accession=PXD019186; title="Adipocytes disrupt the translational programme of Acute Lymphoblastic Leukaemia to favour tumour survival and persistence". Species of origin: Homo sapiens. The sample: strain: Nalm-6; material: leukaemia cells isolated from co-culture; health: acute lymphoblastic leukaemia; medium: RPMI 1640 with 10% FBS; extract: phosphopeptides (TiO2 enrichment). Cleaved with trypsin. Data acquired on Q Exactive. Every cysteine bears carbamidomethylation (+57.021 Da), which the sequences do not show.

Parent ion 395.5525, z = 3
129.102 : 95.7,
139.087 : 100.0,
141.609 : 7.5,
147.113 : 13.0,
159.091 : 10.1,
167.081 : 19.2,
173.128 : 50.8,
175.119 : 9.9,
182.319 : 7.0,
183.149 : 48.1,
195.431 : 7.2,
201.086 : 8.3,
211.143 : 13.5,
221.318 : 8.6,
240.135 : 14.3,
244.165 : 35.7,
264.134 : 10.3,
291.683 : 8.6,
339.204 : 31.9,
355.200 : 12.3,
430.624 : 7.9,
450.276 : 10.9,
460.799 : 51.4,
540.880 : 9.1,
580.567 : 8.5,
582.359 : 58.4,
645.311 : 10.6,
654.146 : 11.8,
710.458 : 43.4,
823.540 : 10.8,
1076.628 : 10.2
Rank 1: S(ph)PPLKPIQPK
Confidence: confident
Modifications: phosphorylation on S1 | Formula: C52H90N13O16P | Precursor error: -0.8 ppm | Bond coverage: 6 of 9 | Protein match: Zinc finger protein 608 (ZNF608, Q9ULD9) | Position in protein: 782-791 | Protein's organism: Homo sapiens | Observed mass: 1183.636 Da
Fragment assignments:
129.102,y1-18
147.113,y1
167.081,b2-98
244.165,y2
264.134,b3-98
291.683,y5^2
339.204,internal-PIQ
355.200,y3-17
460.799,y8^2
582.359,y5
710.458,y6
823.540,y7